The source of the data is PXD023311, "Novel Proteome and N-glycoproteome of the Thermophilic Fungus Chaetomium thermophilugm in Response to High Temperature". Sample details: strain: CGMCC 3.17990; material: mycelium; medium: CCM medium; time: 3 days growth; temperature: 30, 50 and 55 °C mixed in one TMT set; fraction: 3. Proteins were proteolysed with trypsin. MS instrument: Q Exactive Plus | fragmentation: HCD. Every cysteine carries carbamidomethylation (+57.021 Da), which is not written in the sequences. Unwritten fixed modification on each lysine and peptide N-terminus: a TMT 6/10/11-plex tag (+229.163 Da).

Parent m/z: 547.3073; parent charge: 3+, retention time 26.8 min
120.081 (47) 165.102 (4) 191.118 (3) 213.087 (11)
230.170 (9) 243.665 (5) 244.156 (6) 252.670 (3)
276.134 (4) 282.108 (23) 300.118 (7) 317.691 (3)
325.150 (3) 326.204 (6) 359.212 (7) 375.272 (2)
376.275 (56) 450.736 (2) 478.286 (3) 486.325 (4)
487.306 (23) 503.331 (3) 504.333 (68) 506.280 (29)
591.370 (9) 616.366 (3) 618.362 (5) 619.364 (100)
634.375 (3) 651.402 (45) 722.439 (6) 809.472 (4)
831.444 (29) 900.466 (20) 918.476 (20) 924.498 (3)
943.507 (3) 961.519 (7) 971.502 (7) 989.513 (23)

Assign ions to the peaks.
m/z 376.275: y1 +K
m/z 504.333: y2 +Q
m/z 252.670: y2++
m/z 651.402: y3 +F
m/z 326.204: y3++
m/z 722.439: y4 +A
m/z 809.472: y5 +S
m/z 924.498: y6 +D
m/z 359.212: b1 +E
m/z 506.280: b2 +F
m/z 619.364: b3 +L
m/z 831.444: b5 +PD
m/z 918.476: b6 +S
m/z 989.513: b7 +A
m/z 486.325: y2-H2O
m/z 487.306: y2-NH3
m/z 244.156: y2-NH3++
m/z 634.375: y3-NH3
m/z 317.691: y3-NH3++
m/z 900.466: b6-H2O
m/z 971.502: b7-H2O
m/z 478.286: a2
m/z 591.370: a3
m/z 961.519: a7
m/z 213.087: internal-PD
m/z 276.134: internal-FQ
m/z 282.108: internal-PDS-H2O
m/z 300.118: internal-PDS
m/z 120.081: imm F
m/z 230.170: cleaved tag

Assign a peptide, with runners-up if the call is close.
EFLPDSAFQK, probability 99%

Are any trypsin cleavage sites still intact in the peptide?
Zero.

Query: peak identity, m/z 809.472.
m/z 809.472 = y5; the last 5 residues (SAFQK), charge 1+.

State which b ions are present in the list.
b1, b2, b3, b5, b6 and b7.